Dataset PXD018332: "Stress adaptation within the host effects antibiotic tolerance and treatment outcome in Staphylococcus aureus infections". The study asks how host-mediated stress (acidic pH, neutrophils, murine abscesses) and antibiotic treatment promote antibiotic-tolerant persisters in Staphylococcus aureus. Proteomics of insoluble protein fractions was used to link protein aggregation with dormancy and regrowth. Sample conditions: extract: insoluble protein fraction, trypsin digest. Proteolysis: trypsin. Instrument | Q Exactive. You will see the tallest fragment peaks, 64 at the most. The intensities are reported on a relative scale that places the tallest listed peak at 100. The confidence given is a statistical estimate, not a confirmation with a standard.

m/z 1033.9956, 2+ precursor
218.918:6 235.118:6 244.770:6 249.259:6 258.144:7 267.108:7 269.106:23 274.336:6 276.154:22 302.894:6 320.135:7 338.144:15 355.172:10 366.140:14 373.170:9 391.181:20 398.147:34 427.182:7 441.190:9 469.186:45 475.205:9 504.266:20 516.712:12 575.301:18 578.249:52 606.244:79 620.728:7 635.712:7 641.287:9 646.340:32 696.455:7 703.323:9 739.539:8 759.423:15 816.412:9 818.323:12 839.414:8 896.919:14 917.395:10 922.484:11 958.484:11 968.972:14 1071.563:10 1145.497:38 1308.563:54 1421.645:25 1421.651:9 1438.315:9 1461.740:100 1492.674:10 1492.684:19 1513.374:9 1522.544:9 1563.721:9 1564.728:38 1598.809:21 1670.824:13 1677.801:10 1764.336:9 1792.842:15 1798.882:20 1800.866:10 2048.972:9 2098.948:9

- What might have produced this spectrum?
  MHEAHPDVDIYIAALDEK (confidence 0.99)

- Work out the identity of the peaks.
  235.118 -> internal HP, 258.144 -> y2-18, 267.108 -> internal HE, 269.106 -> b2, 276.154 -> y2, 320.135 -> internal HEA-18, 338.144 -> internal HEA, 373.170 -> y3-18, 391.181 -> y3, 398.147 -> b3, 427.182 -> internal PDVD, 441.190 -> a4, 469.186 -> b4, 475.205 -> internal HEAH, 504.266 -> y4, 516.712 -> b9(2+), 575.301 -> y5, 578.249 -> a5, 606.244 -> b5, 646.340 -> y6, 703.323 -> internal PDVDIY, 759.423 -> y7, 818.323 -> b7, 917.395 -> b8, 922.484 -> y8, 1145.497 -> b10, 1308.563 -> b11, 1421.651 -> b12, 1461.740 -> y13, 1492.684 -> b13, 1563.721 -> b14, 1598.809 -> y14, 1798.882 -> y16

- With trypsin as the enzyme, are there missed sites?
  It has none.

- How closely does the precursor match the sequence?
  We calculate m/z 1033.9962, so the error is -0.6 ppm.

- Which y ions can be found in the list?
  y2, y3, y4, y5, y6, y7, y8, y13, y14 and y16.

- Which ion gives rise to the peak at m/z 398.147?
  m/z 398.147 is due to b3, that is, the first 3 residues (MHE), charge 1+.